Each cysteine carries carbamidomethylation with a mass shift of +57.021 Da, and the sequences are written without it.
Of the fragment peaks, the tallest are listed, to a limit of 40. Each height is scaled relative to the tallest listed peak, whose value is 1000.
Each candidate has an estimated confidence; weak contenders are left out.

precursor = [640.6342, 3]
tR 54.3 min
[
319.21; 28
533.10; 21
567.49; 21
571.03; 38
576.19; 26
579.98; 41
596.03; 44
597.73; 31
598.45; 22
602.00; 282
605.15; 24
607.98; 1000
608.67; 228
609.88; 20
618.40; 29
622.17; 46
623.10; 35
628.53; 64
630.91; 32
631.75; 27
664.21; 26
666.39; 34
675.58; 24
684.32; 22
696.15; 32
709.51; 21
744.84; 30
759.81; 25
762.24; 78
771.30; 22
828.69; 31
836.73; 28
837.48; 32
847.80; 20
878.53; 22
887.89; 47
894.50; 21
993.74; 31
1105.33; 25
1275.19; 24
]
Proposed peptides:
#1 S[Phospho]PDPDAVADSGPLWLATK	0.90
Mods: phosphorylation on S1
Molecular formula: C82H127N20O31P
Explained intensity: 46%
Backbone bonds with an ion: 4 of 17
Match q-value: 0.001
Source protein: Ubiquitin carboxyl-terminal hydrolase 19 (Usp19, A0A991ELD7)
Position in protein: 10-27
Residues whose order the peaks leave open: S1-V7, A8-L13, A16-K18
Fragment assignments:
[
319.21; 28 y3+
533.10; 21 unknown
567.49; 21 unknown
571.03; 38 unknown
576.19; 26 unknown
579.98; 41 y11++
596.03; 44 unknown
597.73; 31 unknown
598.45; 22 unknown
602.00; 282 unknown
605.15; 24 unknown
607.98; 1000 p-H3PO4+++
608.67; 228 unknown
609.88; 20 unknown
618.40; 29 y5+
622.17; 46 unknown
623.10; 35 unknown
628.53; 64 unknown
630.91; 32 unknown
631.75; 27 unknown
664.21; 26 b7-H3PO4+
666.39; 34 unknown
675.58; 24 unknown
684.32; 22 unknown
696.15; 32 unknown
709.51; 21 unknown
744.84; 30 b14++
759.81; 25 unknown
762.24; 78 b7+
771.30; 22 unknown
828.69; 31 unknown
836.73; 28 unknown
837.48; 32 unknown
847.80; 20 unknown
878.53; 22 unknown
887.89; 47 unknown
894.50; 21 unknown
993.74; 31 unknown
1105.33; 25 unknown
1275.19; 24 unknown
]

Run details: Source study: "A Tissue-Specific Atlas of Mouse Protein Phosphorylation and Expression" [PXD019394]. Derived from Mus musculus. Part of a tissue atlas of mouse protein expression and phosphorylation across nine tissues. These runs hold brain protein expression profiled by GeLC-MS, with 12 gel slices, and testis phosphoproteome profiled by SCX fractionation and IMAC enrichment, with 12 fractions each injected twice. The sample: run type: fraction series; material: testis; extract: phosphopeptides, SCX-IMAC enrichment; fraction: 3. Cleaved with trypsin. Note that the data were acquired on LTQ Orbitrap with CID fragmentation. Fragment m/z values are accurate only to about 0.5.